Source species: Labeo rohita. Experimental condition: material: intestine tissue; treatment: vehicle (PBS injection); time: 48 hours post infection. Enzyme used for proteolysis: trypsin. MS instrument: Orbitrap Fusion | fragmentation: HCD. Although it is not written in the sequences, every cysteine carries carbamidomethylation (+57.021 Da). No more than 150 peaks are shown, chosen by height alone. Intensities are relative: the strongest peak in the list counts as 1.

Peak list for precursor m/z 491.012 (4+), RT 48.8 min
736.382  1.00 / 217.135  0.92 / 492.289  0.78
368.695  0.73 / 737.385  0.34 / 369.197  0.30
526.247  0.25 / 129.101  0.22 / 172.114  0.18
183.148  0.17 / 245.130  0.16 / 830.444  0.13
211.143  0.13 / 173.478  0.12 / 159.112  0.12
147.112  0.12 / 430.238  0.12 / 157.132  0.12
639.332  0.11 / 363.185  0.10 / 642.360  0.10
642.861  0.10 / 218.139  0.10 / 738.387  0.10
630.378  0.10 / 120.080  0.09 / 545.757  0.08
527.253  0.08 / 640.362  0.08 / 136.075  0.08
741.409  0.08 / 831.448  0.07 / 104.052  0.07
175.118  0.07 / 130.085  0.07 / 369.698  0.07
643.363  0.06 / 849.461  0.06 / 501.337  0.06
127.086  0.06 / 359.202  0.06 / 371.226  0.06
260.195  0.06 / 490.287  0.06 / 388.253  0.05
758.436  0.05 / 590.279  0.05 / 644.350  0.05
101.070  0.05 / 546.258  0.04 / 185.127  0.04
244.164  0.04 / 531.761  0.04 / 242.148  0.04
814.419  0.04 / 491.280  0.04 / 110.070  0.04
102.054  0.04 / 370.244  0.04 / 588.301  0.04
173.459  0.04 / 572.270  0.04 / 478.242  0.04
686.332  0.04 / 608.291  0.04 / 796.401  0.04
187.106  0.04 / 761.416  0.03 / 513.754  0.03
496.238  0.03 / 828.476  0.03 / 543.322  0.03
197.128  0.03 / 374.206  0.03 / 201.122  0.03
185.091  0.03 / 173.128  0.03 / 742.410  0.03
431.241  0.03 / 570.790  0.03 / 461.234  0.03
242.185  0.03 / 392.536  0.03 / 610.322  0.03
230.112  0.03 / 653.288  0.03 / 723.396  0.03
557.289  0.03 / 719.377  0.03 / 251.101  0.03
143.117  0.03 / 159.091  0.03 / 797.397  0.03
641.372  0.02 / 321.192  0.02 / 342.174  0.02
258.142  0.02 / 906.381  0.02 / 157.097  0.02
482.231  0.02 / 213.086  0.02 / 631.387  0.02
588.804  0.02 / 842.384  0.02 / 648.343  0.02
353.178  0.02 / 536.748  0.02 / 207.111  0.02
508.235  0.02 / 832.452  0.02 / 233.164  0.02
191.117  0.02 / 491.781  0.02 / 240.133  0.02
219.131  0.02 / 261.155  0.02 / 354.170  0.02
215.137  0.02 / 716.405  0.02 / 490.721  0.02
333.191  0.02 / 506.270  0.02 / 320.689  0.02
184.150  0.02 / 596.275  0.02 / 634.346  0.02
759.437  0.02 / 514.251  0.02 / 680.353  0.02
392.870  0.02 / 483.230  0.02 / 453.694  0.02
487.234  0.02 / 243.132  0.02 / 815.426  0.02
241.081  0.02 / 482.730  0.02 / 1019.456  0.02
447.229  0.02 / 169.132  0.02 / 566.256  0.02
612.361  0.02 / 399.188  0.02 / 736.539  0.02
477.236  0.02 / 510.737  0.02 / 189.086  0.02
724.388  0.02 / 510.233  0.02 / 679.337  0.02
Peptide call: ALKDEEKM[Oxidation]EIQEIQLK, 45%; alternatively ALKDEEKM[Oxidation]ELQEIQLK, 45%
Mass alone cannot separate the I and L versions.
Peak annotations (first sequence):
- y1-H2O, 129.10
- y1, 147.11
- a2, 157.13
- y5, 630.38
- b9^2+, 545.76
- y6-NH3, 741.41
- imm. M, 104.05
- y1-NH3, 130.09
- y4, 501.34
- y3-NH3, 371.23
- y2, 260.20
- y3, 388.25
- y6, 758.44
- imm. Q, 101.07
- b9^2+ M+1, 546.26
- b2, 185.13
- b7, 814.42
- imm. E, 102.05
- y3-H2O, 370.24
- b6, 686.33
- y6-NH3 M+1, 742.41
- y2-H2O, 242.19
- b5, 557.29
- y5 M+1, 631.39
- b9-H2O^2+, 536.75
- y6 M+1, 759.44
- b7 M+1, 815.43